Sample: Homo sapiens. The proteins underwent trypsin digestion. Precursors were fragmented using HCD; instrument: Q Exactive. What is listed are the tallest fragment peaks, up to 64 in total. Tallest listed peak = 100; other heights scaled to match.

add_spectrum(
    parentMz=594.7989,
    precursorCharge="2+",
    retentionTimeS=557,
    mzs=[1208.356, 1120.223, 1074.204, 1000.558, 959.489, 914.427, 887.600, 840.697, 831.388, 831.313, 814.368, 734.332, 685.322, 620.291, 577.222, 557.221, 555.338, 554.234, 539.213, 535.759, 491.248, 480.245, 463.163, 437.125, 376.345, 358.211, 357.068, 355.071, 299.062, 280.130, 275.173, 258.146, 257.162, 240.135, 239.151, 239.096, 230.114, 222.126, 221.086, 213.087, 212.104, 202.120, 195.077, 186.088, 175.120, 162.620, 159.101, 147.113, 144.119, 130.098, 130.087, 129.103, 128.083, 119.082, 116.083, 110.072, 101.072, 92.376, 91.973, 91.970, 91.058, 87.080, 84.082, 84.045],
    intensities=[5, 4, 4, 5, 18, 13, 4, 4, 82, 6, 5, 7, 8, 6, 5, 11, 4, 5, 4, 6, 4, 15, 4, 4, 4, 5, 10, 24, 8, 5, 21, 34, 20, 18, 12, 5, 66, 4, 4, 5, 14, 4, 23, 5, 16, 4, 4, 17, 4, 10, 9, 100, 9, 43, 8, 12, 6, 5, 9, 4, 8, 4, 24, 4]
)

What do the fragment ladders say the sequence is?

Precursor (2+) at m/z 594.7989: neutral mass 1187.583 Da.

y series, read from the C-terminus, beginning at water plus a proton (19.018):
y1 147.113: +128.095 = K
y2 275.173: +128.060 = Q
y4 491.248: +216.075 = a gap (could be C + L/I, or D + T, or E + S, in either order)
y5 620.291: +129.043 = E
y6 734.332: +114.041 = N
y7 831.388: +97.056 = P
y8 959.489: +128.101 = K
From the last y ion up to MH+: 229.10 = a gap (could be Q + T, in either order)

b fragments, read from the N-terminus, starting with one proton (1.007):
b2 230.114: +229.107 = a gap (could be Q + T, in either order)
b3 358.211: +128.097 = K
b 914.427: +556.216 = an open gap
Interval from the last b ion to the full peptide (MH+ less H2O): 256.15 = a gap (could be K + Q, in either order)

That gives <229.107>KPNE<216.075>QK; these steps do not settle the rest.

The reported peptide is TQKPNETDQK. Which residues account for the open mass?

Gap 229.107 -> TQ (229.106)
Gap 216.075 -> TD (216.075)
Total: 1187.578 Da calculated, 1187.583 Da from the precursor.

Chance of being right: 99%
What each peak is: y1 at 147.11; y2 at 275.17; y4 at 491.25; y5 at 620.29; y6 at 734.33; y7 at 831.39; y8 at 959.49; y8^2 at 480.25; b2 at 230.11; b3 at 358.21; b8 at 914.43; y1-H2O at 129.10; y1-NH3 at 130.09; y2-H2O at 257.16; y2-NH3 at 258.15; y7-NH3 at 814.37; y9-NH3^2 at 535.76; b2-H2O at 212.10; b2-NH3 at 213.09; a2 at 202.12; int PNETD at 557.22; imm(E-H2O) at 84.05; imm(K-NH3) at 84.08; imm(Q) at 101.07